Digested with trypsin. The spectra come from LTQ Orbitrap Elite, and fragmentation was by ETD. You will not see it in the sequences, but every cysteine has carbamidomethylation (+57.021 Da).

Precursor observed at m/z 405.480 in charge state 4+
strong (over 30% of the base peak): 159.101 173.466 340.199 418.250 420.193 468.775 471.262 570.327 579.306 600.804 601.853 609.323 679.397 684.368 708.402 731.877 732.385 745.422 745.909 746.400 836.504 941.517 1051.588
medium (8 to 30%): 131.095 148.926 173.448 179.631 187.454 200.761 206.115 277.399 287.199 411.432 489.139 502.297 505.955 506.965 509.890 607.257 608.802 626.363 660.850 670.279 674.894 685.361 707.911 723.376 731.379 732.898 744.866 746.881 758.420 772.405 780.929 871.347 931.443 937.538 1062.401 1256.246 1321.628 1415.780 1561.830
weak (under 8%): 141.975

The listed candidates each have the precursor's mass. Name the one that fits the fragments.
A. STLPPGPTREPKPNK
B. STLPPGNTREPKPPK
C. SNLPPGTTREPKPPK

STLPPGNTREPKPPK, choice B.

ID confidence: near certain, 99%
Ion assignments:
- z1+ +K, 131.095
- z6+, 679.397
- z6++, 340.199
- z7++ +R, 418.250
- z8++ +T, 468.775
- z13++, 707.911
- z14++ +T, 758.420
- z14+++, 505.955
- c2+ +ST, 206.115
- c6+, 570.327
- c7+ +N, 684.368
- c9+ +TR, 941.517
- c9++, 471.262
- c14++, 745.422
- z7+H+, 836.504
- z9+H+, 1051.588